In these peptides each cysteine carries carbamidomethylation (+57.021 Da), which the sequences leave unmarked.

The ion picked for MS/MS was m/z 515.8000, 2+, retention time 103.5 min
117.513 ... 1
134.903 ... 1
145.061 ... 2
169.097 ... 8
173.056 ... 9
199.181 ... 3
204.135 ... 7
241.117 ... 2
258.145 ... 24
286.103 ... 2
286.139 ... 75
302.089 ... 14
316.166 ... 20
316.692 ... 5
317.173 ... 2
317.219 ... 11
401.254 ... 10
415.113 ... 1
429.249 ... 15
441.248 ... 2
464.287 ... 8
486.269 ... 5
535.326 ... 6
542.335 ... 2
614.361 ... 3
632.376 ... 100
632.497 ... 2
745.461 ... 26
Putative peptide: DGLLPAFLGK (0.99)
Calculated mass: 1029.5859 Da
Precursor error: -0.4 ppm
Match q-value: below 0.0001
Protein match: Amino acid permease (BSQ49_01010, A0A3Q8C8G3)
Position in protein: 335-344
Ion assignments: 145.061: a2, 169.097: int. PA, 173.056: b2, 204.135: y2, 258.145: a3, 286.139: b3, 316.166: int. PAF, 316.692: y6++, 317.219: y3, 429.249: int. LPAF, 464.287: y4, 486.269: int. PAFLG, 535.326: y5, 632.376: y6, 745.461: y7

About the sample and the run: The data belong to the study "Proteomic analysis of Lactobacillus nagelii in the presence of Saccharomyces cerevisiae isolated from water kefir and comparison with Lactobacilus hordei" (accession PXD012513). Experimental condition: organism: Liquorilactobacillus hordei; strain: TMW 1.1822; material: whole culture cells; treatment: none (single culture); time: 10 hour; medium: water kefir medium. Cleavage enzyme: trypsin. Instrument: Q Exactive HF; fragmentation: HCD.